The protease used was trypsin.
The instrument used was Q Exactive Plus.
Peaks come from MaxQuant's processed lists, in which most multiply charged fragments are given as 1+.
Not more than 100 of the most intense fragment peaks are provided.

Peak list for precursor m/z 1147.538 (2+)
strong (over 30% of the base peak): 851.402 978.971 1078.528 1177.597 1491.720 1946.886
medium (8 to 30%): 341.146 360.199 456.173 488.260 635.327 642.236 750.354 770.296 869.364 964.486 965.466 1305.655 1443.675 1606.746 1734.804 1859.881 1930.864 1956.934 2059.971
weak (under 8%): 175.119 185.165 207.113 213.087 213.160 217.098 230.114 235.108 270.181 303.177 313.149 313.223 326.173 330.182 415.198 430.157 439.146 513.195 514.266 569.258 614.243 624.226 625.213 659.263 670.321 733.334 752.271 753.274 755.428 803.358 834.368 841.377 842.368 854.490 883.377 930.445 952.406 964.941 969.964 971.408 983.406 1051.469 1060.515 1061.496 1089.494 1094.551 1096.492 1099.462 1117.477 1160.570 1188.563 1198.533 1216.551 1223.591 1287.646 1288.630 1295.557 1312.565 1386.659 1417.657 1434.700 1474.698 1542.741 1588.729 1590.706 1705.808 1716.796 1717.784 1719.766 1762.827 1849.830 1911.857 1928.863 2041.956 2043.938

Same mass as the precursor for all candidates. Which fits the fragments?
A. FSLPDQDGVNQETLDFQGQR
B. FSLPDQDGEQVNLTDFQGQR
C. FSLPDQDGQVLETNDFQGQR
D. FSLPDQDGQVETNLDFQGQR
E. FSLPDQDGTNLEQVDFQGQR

Answer: B, FSLPDQDGEQVNLTDFQGQR. b and y ions matched to peaks: 16 for A, 23 for B, 15 for C, 17 for D and 16 for E.

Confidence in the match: secure
Marked peaks: 175.119 y1, 207.113 a2, 213.087 internal-PD, 217.098 b2-18, 235.108 b2, 303.177 y2, 326.173 internal-LPD, 330.182 b3-18, 341.146 internal-PDQ, 360.199 y3, 430.157 internal-QDGE, 456.173 internal-PDQD, 488.260 y4, 513.195 internal-PDQDG, 635.327 y5, 642.236 internal-PDQDGE, 670.321 b6-18, 750.354 y6, 803.358 b7, 834.368 y7-17, 842.368 b8-18, 851.402 y7, 964.486 y8, 964.941 y17-18^2, 971.408 b9-18, 1060.515 y9-18, 1061.496 y9-17, 1078.528 y9, 1099.462 b10-18, 1117.477 b10, 1160.570 y10-17, 1177.597 y10, 1198.533 b11-18, 1216.551 b11, 1287.646 y11-18, 1288.630 y11-17, 1305.655 y11, 1434.700 y12, 1443.675 b13, 1474.698 y13-17, 1491.720 y13, 1588.729 y14-18, 1606.746 y14, 1716.796 y15-18, 1717.784 y15-17, 1734.804 y15, 1849.830 y16, 1928.863 y17-18, 1946.886 y17, 2041.956 y18-18, 2059.971 y18